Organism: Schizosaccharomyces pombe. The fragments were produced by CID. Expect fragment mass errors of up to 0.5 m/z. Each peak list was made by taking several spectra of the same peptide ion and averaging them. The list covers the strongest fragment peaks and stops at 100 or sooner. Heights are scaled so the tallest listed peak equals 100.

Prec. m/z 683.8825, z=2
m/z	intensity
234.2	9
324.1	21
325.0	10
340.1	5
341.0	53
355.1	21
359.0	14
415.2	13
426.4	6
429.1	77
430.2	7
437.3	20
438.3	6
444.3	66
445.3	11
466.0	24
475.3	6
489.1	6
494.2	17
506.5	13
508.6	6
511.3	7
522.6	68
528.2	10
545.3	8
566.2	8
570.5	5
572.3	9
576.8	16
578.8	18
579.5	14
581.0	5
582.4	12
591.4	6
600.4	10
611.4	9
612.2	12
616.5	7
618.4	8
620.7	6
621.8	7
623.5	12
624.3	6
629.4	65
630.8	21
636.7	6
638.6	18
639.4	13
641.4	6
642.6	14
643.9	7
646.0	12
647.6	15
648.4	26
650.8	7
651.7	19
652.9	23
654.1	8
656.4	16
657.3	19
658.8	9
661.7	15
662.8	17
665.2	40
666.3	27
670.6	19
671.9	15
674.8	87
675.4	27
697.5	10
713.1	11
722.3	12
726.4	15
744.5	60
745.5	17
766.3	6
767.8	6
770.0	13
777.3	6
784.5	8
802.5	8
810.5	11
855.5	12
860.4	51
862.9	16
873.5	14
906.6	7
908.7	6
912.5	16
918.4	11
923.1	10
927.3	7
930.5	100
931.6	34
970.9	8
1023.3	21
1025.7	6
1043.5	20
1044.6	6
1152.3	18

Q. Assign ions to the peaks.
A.
- y2, 234.2
- y4, 444.3
- y5, 572.3
- y6, 629.4
- y7, 744.5
- y8, 873.5
- y9, 930.5
- y9^2, 466.0
- y10, 1043.5
- y10^2, 522.6
- y11^2, 578.8
- b3, 324.1
- b4, 437.3
- b5, 494.2
- y6-18, 611.4
- y7-18, 726.4
- y8-18, 855.5
- y9-18, 912.5
- y10-18, 1025.7
- b8-18, 777.3
- b9-17, 906.6
- p-18^2, 674.8
- b4 isotope, 438.3
- y4 isotope, 445.3
- y7 isotope, 745.5
- y9 isotope, 931.6
- y10 isotope, 1044.6

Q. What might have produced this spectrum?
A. E[-18.0106]VILGEDGKPLSK
Probability: 99%

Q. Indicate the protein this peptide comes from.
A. Aspartate--tRNA ligase, cytoplasmic (dps1, O74407), residues 22 to 34.

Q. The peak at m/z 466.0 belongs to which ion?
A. m/z 466.0: y9^2, the last 9 residues (GEDGKPLSK), charge 2+.